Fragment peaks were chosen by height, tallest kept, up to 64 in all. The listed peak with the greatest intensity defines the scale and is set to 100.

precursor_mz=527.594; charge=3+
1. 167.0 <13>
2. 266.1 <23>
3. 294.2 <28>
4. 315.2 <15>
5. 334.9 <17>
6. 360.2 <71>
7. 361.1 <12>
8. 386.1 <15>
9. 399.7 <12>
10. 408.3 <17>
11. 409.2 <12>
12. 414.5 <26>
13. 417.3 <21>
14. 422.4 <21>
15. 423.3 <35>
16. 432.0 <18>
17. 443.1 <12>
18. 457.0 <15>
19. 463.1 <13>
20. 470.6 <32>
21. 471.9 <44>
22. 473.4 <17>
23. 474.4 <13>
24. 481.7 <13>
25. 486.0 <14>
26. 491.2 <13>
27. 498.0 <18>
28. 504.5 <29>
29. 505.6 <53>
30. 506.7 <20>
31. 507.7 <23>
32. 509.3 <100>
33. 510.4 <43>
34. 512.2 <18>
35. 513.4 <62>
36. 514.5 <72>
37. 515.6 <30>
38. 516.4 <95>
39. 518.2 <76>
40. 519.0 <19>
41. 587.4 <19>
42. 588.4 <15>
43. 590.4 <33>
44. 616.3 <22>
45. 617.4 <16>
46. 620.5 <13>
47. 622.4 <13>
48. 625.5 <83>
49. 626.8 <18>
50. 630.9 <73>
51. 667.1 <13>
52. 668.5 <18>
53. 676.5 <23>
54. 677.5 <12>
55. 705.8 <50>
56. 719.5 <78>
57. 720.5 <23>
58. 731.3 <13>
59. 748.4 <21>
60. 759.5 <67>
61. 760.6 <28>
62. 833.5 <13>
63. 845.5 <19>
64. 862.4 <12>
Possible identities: {"K[Carbamyl]C[Carbamidomethyl]AGC[Carbamidomethyl]KNPITGFGK": 0.50, "[Carbamyl]-KC[Carbamidomethyl]AGC[Carbamidomethyl]KNPITGFGK": 0.40}
Measured neutral mass: 1579.760 Da
What each peak is (top candidate):
  360.2 y(7)(2+)
  408.3 y(4)
  417.3 y(8)(2+) or y(12)(3+)
  432.0 b(7)(2+)
  470.6 y(13)(3+)
  509.3 y(5)
  510.4 y(5) M+1
  587.4 b(10)(2+)
  622.4 y(6)
  625.5 y(12)(2+)
  705.8 y(13)(2+)
  719.5 y(7)
  720.5 y(7) M+1
  731.3 b(6)-17
  748.4 b(6)
  833.5 y(8)
  862.4 b(7)

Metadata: The sample comes from Mus musculus. Protease: trypsin. Note that the data were acquired on LTQ Orbitrap Elite with CID fragmentation. Low-resolution MS/MS; allow 0.5 m/z on fragment masses.